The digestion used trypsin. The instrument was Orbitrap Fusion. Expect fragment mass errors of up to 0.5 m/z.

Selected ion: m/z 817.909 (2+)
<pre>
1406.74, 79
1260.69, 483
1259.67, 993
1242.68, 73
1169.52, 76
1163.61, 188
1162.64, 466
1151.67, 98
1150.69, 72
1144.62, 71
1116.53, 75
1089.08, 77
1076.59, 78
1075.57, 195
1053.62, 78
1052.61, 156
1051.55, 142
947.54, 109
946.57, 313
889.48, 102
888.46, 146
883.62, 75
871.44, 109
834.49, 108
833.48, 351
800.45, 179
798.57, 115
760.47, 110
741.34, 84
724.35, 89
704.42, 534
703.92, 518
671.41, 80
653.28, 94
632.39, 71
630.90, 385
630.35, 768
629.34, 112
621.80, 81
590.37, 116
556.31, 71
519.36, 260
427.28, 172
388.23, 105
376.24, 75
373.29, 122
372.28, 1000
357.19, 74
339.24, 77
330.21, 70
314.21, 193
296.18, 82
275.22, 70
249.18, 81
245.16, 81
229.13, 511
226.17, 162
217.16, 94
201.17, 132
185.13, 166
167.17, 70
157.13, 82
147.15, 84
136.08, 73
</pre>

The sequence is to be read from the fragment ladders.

The precursor ion at m/z 817.909 carries charge 2+, so its neutral mass is 1633.803 Da.

Reading from the C-terminal end, the y series starts at water plus a proton (19.018):
y1 147.15: +128.13 = K/Q
y2 275.22: +128.07 = K/Q
y3 372.28: +97.06 = P
y4 519.36: +147.08 = F
y5 590.37: +71.01 = A
y6 704.42: +114.05 = N
y7 833.48: +129.06 = E
y8 946.57: +113.09 = L/I
y9 1075.57: +129.00 = E
y10 1162.64: +87.07 = S
y11 1259.67: +97.03 = P
y12 1406.74: +147.07 = F
Remainder from the last y ion to MH+: 228.07 = a gap that could be D + L/I, or E + V, or M + P, or N + N

Start at 1.007 (a proton) and follow the b series from the N-terminus:
b2 229.13: +228.12 = a gap that could be D + L/I, or E + V, or M + P, or N + N
b3 376.24: +147.11 = F
b(n) 1116.53: +740.29 = a gap, left open

Reading, N- to C-terminus: [228.12 Da]FPSELENAFP(K/Q)(K/Q) (unresolved stretches are given as masses). Any L could be I.

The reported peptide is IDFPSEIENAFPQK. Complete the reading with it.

ID accounts for the 228.12 gap (calc. 228.111).
Its calculated mass is 1633.799 Da, and the precursor gives 1633.803.

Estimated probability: 0.99
Annotation: 147.15 y1, 201.17 a2, 229.13 b2, 275.22 y2, 372.28 y3, 373.29 y3 isotope, 376.24 b3, 519.36 y4, 590.37 y5, 630.35 y11²⁺, 671.41 b6-H2O, 703.92 y12²⁺, 704.42 y6, 833.48 y7, 834.49 y7 isotope, 946.57 y8, 947.54 y8 isotope, 1075.57 y9, 1076.59 y9 isotope, 1116.53 b10, 1144.62 y10-H2O, 1162.64 y10, 1163.61 y10 isotope, 1242.68 y11-NH3, 1259.67 y11, 1260.69 y11 isotope, 1406.74 y12